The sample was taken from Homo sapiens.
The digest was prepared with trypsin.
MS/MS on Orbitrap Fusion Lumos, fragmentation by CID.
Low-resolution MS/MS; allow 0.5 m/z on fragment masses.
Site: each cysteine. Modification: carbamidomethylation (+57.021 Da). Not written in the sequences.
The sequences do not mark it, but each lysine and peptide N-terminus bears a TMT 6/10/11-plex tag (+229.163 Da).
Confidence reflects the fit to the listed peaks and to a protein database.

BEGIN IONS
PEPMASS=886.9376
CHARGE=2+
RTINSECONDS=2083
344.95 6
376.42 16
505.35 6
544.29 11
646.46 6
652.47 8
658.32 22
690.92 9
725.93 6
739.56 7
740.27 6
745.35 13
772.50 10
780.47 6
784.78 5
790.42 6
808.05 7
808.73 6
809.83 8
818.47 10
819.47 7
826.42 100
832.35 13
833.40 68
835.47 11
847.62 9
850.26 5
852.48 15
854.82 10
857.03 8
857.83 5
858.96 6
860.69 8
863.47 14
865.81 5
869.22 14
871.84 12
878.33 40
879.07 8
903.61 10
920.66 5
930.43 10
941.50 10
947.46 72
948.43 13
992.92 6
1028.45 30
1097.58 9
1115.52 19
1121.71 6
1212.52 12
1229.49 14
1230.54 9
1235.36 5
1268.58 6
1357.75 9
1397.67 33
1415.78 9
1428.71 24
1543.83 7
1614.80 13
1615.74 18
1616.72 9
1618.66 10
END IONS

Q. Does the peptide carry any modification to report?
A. No, none.

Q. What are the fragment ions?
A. 376.42 y1 +K | 505.35 y2 +E | 652.47 y3 +F | 739.56 y4 +S | 826.42 y5 +S | 941.50 y6 +D | 1028.45 y7 +S | 1115.52 y8 +S | 1229.49 y9 +N | 1357.75 y10 +Q | 1428.71 y11 +A | 544.29 b3 +DAQ | 658.32 b4 +N | 745.35 b5 +S | 832.35 b6 +S | 947.46 b7 +D | 1268.58 b10 +SSF | 1397.67 b11 +E | 1097.58 y8-H2O | 1212.52 y9-NH3 | 930.43 b7-NH3 | 878.33 p-H2O^2 | 948.43 b7 13C | 1230.54 y9 13C

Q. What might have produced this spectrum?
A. DAQNSSDSSFEK
Probability: 99%

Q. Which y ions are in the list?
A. y1, y2, y3, y4, y5, y6, y7, y8, y9, y10 and y11.

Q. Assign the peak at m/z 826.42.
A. The ion observed at m/z 826.42 is y5. It represents the last 5 residues (SSFEK), charge 1+.

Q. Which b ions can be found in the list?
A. b3, b4, b5, b6, b7, b10 and b11.

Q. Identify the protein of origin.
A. ATPase family AAA domain-containing protein 2 (ATAD2, Q6PL18), residues 80 to 91.